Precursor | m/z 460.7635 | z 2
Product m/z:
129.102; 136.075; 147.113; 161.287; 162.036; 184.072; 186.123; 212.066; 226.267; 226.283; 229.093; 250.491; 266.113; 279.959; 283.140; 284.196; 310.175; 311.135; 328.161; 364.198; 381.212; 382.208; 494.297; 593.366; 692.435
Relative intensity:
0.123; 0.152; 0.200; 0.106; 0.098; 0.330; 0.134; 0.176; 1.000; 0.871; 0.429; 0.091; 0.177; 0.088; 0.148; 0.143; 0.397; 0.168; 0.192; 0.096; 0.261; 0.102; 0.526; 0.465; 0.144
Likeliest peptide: NNVVIAYK (0.99)
Formula: C42H69N11O12; Theoretical neutral mass: 919.5127 Da; Precursor error: -0.3 ppm; Intensity explained: 51%; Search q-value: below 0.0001; Protein match: MPN domain-containing protein (CHLRE_01g016050v5, A0A2K3E5Q8); Residues: 1077-1084
Labelled peaks:
* 129.102 = y(1)-H2O
* 136.075 = immonium Y
* 147.113 = y(1)
* 212.066 = b(2)-NH3
* 229.093 = b(2)
* 284.196 = VIA internal
* 310.175 = y(2)
* 311.135 = b(3)-NH3
* 328.161 = b(3)
* 381.212 = y(3)
* 494.297 = y(4)
* 593.366 = y(5)
* 692.435 = y(6)

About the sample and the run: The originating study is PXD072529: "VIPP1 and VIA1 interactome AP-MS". Species listed for the study: Synechocystis sp. PCC 6803 and Chlamydomonas reinhardtii. Sample conditions: extract: co-immunoprecipitation eluate, in-gel trypsin digest. Protease for the digest: trypsin. Which fragmentation method? HCD.